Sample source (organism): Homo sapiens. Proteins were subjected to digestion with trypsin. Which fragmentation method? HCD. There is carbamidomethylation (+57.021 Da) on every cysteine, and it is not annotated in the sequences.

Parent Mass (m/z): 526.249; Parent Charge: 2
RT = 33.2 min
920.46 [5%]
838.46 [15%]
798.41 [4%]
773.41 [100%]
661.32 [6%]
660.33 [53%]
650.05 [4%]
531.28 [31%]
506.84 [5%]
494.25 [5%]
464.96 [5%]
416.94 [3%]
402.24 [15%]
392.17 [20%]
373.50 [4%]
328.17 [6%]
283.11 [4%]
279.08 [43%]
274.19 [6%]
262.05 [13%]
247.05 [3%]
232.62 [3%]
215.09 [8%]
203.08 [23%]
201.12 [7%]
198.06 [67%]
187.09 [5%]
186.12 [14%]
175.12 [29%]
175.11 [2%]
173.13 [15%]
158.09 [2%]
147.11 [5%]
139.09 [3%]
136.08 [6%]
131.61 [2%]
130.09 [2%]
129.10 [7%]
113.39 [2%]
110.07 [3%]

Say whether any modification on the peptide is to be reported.
Yes, modified as follows: oxidation on M2.

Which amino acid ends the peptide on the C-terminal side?
R (arginine).

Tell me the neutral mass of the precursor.
By the relation M = (m/z − 1.00728) × 2, M is 1050.483 Da.

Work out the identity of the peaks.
[(175.12, "y1"), (274.19, "y2"), (402.24, "y3"), (531.28, "y4"), (660.33, "y5"), (773.41, "y6"), (920.46, "y7"), (279.08, "b2"), (392.17, "b3"), (158.09, "y1-NH3"), (215.09, "b2-CH4SO"), (328.17, "b3-CH4SO"), (494.25, "parent-CH4SO++")]

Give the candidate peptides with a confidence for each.
MM(+15.99)LEEQVR, probability 0.95